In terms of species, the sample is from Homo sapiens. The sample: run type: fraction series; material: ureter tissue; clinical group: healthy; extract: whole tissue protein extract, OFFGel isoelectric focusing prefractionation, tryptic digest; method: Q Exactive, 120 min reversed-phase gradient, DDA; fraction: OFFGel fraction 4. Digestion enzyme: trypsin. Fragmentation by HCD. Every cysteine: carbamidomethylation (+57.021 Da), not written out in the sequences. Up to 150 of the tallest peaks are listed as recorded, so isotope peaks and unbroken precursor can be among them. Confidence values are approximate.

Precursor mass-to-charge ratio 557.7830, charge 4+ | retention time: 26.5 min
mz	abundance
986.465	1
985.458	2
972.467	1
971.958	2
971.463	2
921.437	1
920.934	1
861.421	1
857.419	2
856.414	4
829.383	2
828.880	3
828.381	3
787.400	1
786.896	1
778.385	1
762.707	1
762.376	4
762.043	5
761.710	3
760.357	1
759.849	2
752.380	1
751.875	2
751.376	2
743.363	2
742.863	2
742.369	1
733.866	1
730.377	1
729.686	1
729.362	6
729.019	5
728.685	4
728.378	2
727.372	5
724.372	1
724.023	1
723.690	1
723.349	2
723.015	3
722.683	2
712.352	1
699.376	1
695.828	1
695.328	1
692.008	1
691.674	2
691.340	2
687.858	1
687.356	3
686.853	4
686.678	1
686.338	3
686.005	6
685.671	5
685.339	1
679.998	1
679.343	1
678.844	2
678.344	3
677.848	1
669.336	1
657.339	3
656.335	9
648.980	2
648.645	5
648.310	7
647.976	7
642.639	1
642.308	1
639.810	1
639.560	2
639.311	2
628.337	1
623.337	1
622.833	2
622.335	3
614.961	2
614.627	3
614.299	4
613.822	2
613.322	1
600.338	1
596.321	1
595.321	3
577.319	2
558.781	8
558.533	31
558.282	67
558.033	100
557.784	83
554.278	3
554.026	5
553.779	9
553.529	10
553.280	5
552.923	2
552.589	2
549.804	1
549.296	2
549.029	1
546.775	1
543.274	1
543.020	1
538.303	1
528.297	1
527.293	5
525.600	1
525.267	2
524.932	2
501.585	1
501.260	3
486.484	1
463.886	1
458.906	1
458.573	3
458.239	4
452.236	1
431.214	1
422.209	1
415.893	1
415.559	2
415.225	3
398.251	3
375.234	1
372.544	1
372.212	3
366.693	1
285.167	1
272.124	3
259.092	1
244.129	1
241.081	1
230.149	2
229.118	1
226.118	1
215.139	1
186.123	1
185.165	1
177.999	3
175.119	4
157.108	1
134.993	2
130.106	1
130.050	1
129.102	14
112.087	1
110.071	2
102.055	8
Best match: RQLEEAEEESQRINANRR
Reliability: 0.99
Mods: none | Chemical formula: C88H150N34O34 | Calculated monoisotopic mass: 2227.1054 Da | Error: -1.1 ppm | Share of listed intensity explained: 70% | Cleavages seen: 9 of 17 | Organism: Homo sapiens | Neutral mass: 2227.103 Da | Stretches of unproven order: E9-R17
Peaks accounted for: 175.12 -> y1 | 622.34 -> y10 2+ | 415.23 -> y10 3+ | 686.85 -> y11 2+ | 458.24 -> y11 3+ | 751.38 -> y12 2+ | 786.90 -> y13 2+ | 524.93 -> y13 3+ | 691.34 -> y17 3+ | 285.17 -> b2 | 398.25 -> b3 | 527.29 -> b4 | 656.34 -> b5 | 727.37 -> b6 | 856.41 -> b7 | 985.46 -> b8 | 685.34 -> b17 3+ | 157.11 -> y1-H2O | 549.30 -> y9-NH3 2+ | 613.82 -> y10-NH3 2+ | 677.85 -> y11-H2O 2+ | 678.34 -> y11-NH3 2+ | 742.37 -> y12-H2O 2+ | 742.86 -> y12-NH3 2+ | 778.39 -> y13-NH3 2+ | 639.31 -> b5-NH3 | 628.34 -> a5 | 699.38 -> a6 | 553.28 -> precursor-H2O 4+ | 553.53 -> precursor-NH3 4+ | 557.78 -> precursor 4+ | 241.08 -> int. EE-H2O | 259.09 -> int. EE | 102.06 -> Imm-E | 112.09 -> Imm-R-NH3 | 415.56 -> y10 3+ isotope | 415.89 -> y10 3+ 2nd isotope | 458.57 -> y11 3+ isotope | 458.91 -> y11 3+ 2nd isotope | 525.27 -> y13 3+ isotope | 525.60 -> y13 3+ 2nd isotope | 528.30 -> b4 isotope | 553.78 -> precursor-NH3 4+ isotope | 554.03 -> precursor-NH3 4+ 2nd isotope | 554.28 -> precursor-NH3 4+ 3rd isotope | 558.03 -> precursor 4+ isotope | 558.28 -> precursor 4+ 2nd isotope | 558.53 -> precursor 4+ 3rd isotope | 622.83 -> y10 2+ isotope | 623.34 -> y10 2+ 2nd isotope | 657.34 -> b5 isotope | 678.84 -> y11-NH3 2+ isotope | 679.34 -> y11-NH3 2+ 2nd isotope | 687.36 -> y11 2+ isotope | 687.86 -> y11 2+ 2nd isotope | 691.67 -> y17 3+ isotope | 692.01 -> y17 3+ 2nd isotope | 728.38 -> b6 isotope | 743.36 -> y12-NH3 2+ isotope | 751.88 -> y12 2+ isotope | 752.38 -> y12 2+ 2nd isotope | 787.40 -> y13 2+ isotope | 857.42 -> b7 isotope | 986.47 -> b8 isotope
Probably mixed in: TKDGVVEITGKHEERQDEHGYISR/5 at m/z 557.48, with 230.15 -> b2 | 375.23 -> y3 | 595.32 -> y5 | 600.34 -> b6 | 861.42 -> y7